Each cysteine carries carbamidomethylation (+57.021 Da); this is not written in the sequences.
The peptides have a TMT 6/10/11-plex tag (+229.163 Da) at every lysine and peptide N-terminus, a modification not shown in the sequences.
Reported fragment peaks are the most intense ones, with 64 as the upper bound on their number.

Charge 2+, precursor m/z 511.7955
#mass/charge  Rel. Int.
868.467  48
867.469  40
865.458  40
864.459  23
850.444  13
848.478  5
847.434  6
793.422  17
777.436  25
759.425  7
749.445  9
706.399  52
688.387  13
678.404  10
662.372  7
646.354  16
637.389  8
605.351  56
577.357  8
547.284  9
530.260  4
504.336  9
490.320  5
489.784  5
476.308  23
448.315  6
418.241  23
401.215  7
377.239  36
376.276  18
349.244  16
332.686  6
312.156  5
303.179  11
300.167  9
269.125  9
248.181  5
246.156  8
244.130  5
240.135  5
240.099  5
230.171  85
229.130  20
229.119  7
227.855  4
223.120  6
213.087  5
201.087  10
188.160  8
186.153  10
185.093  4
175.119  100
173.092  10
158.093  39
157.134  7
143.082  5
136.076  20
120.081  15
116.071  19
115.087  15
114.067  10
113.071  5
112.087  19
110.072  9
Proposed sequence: FVETAAR
ID confidence: 0.99
Modified residues: only the fixed ones
Formula: C43[13C]4H76N11[15N]O13
Precursor error: +0.5 ppm
Matched intensity: 62%
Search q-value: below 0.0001
Source protein: N-alpha-acetyltransferase 40 (Naa40, Q9VAI4)
Protein's organism: Drosophila melanogaster
Measured neutral mass: 1021.576 Da
Marked peaks:
175.12  y1 +R
246.16  y2 +A
418.24  y4 +TA
547.28  y5 +E
646.35  y6 +V
377.24  b1 +F
476.31  b2 +V
605.35  b3 +E
706.40  b4 +T
777.44  b5 +A
848.48  b6 +A
158.09  y1-NH3
229.13  y2-NH3
300.17  y3-NH3
401.22  y4-NH3
530.26  y5-NH3
688.39  b4-H2O
759.43  b5-H2O
349.24  a1
448.32  a2
577.36  a3
678.40  a4
749.45  a5
115.09  int AA-CO
143.08  int AA
173.09  int TA
229.12  int VE
244.13  int TAA
112.09  R-NH3 immonium
120.08  F immonium
230.17  tag ion

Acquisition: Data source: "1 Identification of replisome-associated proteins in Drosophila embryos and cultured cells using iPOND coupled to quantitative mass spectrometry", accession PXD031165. The analysed material came from Drosophila melanogaster. The sample: extract: iPOND streptavidin pull-down of EdU-labelled nascent chromatin; multiplexed conditions: EdU pulse and thymidine chase replicates. enzyme=trypsin. The spectra were recorded with HCD fragmentation.